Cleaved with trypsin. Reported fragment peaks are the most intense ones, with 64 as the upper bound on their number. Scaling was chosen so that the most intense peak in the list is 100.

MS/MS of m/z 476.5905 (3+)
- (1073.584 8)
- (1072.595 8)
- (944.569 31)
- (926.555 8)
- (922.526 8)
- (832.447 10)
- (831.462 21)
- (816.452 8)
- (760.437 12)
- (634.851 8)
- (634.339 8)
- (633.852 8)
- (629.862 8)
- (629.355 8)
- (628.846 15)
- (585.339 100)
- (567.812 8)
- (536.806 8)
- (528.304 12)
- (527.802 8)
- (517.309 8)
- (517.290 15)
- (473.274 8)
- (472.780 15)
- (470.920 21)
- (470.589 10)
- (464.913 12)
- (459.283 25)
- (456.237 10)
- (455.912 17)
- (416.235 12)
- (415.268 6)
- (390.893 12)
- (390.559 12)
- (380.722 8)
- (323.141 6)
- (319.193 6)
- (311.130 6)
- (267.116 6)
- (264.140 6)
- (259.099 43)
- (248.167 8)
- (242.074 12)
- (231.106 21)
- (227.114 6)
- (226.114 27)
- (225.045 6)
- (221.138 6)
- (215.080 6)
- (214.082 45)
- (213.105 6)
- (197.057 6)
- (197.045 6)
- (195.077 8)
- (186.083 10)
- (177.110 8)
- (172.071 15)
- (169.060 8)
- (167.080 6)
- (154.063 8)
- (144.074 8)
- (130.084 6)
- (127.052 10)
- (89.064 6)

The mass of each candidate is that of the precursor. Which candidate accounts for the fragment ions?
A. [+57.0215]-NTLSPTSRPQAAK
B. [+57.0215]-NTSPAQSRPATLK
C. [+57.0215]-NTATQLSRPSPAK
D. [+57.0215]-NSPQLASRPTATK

(D)

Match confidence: 85%
Peak labels: {"y2": 248.167, "y3": 319.193, "y5": 517.290, "y7": 760.437, "y7²⁺": 380.722, "y8": 831.462, "y8²⁺": 416.235, "y9": 944.569, "y9²⁺": 472.780, "y10": 1072.595, "y10²⁺": 536.806, "y11²⁺": 585.339, "y11³⁺": 390.559, "y12²⁺": 628.846, "b1": 172.071, "b2": 259.099, "b8²⁺": 456.237, "y1-NH3": 130.084, "y9-H2O": 926.555, "y10-H2O²⁺": 527.802, "y10-NH3²⁺": 528.304, "b2-NH3": 242.074, "a1": 144.074, "a2": 231.106, "p-H2O³⁺": 470.589, "p-NH3³⁺": 470.920, "PQ internal": 226.114, "PQ internal iso1": 227.114, "y11³⁺ iso1": 390.893, "y9²⁺ iso1": 473.274, "y12²⁺ iso1": 629.355, "y12²⁺ iso2": 629.862, "y10 iso1": 1073.584}